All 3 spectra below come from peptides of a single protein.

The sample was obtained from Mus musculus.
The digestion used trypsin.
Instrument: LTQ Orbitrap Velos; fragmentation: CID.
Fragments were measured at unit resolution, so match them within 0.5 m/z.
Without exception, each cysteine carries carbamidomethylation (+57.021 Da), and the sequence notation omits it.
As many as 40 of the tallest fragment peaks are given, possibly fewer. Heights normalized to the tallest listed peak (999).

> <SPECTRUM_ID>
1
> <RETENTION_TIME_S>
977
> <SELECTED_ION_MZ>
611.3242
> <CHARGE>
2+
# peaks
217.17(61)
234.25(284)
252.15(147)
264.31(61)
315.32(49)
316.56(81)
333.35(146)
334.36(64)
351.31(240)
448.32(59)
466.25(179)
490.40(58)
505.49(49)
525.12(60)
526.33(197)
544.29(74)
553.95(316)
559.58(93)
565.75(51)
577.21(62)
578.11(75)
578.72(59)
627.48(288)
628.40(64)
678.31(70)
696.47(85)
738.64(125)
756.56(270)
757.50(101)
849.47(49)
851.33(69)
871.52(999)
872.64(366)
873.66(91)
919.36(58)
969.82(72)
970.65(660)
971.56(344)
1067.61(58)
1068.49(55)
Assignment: DK(+8)VDETGNSLK(+8)
Probability correct: 99%
Other contenders: nothing close
Fragment matches: 871.52 [y8] | 970.65 [y9] | 872.64 [y8 M+1] | 971.56 [y9 M+1] | 553.95 [y10(2+)] | 627.48 [y6] | 234.25 [b2-H2O] | 756.56 [y7] | 351.31 [b3] | 526.33 [y5] | 466.25 [b4] | 252.15 [b2] | 333.35 [b3-H2O] | 757.50 [y7 M+1] | 696.47 [b6] | 678.31 [b6-H2O] | 628.40 [y6 M+1] | 577.21 [b5-H2O] | 448.32 [b4-H2O] | 1067.61 [b10] | 849.47 [b8-H2O]

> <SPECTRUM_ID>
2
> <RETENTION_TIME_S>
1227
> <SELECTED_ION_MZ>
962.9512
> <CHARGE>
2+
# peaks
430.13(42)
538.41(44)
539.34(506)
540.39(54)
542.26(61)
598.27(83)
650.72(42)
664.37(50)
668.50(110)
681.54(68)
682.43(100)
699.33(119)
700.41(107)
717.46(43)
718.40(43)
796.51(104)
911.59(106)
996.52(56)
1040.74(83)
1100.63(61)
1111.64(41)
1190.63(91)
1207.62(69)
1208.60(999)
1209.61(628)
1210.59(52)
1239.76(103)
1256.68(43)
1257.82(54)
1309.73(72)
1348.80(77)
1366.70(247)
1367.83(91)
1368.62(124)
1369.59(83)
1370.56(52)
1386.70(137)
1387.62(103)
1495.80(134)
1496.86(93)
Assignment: SENVEGTPAEDGAEPGSLR(+10)
Probability correct: 99%
Other contenders: nothing close
Fragment matches: 1208.60 [y12] | 1209.61 [y12 M+1] | 539.34 [y5] | 1366.70 [y14] | 1386.70 [b14] | 1495.80 [y15] | 1368.62 [b14-H2O] | 699.33 [b7-H2O] | 668.50 [y6] | 911.59 [y9] | 796.51 [y8] | 1387.62 [b14 M+1] | 1239.76 [b13-H2O] | 1496.86 [y15 M+1] | 1190.63 [y12-H2O] | 1367.83 [y14 M+1] | 1040.74 [y10] | 598.27 [b6-H2O] | 1348.80 [y14-H2O] | 1309.73 [y13] | 542.26 [b5-NH3] | 996.52 [b10-H2O] | 540.39 [y5 M+1] | 1257.82 [b13] | 717.46 [b7]

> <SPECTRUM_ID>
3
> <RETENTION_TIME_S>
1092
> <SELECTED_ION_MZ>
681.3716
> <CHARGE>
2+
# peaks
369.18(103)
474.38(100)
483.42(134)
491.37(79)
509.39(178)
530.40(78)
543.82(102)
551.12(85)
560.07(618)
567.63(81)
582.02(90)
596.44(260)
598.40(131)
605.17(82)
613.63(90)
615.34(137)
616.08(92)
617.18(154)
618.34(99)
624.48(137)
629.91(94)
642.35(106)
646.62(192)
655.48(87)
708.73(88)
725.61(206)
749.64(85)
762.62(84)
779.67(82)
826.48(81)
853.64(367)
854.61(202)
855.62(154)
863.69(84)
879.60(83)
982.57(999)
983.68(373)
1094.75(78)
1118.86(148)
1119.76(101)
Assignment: NEK(+8)EQELNTLK(+8)
Probability correct: 99%
Other contenders: nothing close
Fragment matches: 982.57 [y8] | 560.07 [y9(2+)] | 983.68 [y8 M+1] | 853.64 [y7] | 596.44 [y5] | 725.61 [y6] | 854.61 [y7 M+1] | 509.39 [b4] | 1118.86 [y9] | 624.48 [y10(2+)] | 483.42 [y4] | 369.18 [y3] | 1119.76 [y9 M+1] | 879.60 [b7] | 491.37 [b4-H2O] | 1094.75 [b9]

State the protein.
DNA topoisomerase 2-alpha (Top2a, Q01320).